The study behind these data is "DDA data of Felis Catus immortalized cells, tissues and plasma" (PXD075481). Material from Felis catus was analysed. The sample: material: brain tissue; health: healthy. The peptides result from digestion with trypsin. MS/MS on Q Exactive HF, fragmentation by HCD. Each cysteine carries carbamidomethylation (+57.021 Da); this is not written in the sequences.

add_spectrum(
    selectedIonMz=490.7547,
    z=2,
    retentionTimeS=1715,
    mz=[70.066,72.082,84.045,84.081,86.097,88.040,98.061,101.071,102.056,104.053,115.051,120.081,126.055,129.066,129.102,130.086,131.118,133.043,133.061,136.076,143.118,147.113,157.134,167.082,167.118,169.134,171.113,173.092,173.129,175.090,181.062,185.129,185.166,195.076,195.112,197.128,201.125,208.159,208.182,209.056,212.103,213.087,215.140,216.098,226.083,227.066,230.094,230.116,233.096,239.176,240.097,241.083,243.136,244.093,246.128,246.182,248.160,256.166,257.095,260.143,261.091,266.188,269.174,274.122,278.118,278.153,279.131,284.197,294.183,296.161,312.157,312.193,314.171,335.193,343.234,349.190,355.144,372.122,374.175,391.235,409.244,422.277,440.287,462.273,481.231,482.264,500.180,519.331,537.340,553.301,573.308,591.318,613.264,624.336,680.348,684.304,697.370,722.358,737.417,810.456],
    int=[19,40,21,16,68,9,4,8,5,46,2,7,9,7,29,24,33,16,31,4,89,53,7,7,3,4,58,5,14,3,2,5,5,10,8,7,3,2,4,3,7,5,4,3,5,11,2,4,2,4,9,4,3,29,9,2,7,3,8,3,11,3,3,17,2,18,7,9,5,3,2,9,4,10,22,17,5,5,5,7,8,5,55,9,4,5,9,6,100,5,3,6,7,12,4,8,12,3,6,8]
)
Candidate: DQIAAFSTK [almost certain, 99%]
Modifications: none
Order not shown by the fragments: D1-Q2
Fragment matches: 84.045 imm(Q-NH3), 84.081 imm(K-NH3), 86.097 imm(L/I), 88.040 a1, 101.071 imm(Q), 120.081 imm(F), 129.102 y1-H2O, 130.086 y1-NH3, 147.113 y1, 216.098 a2, 226.083 b2-H2O, 227.066 b2-NH3, 244.093 b2, 248.160 y2, 256.166 internal IAA, 335.193 y3, 482.264 y4, 553.301 y5, 624.336 y6, 737.417 y7
Probably mixed in: AVLCPPPVK [z=2] - 171.113 b2, 246.182 y2, 284.197 b3, 343.234 y3, 440.287 y4, 537.340 y5, 697.370 y6, 810.456 y7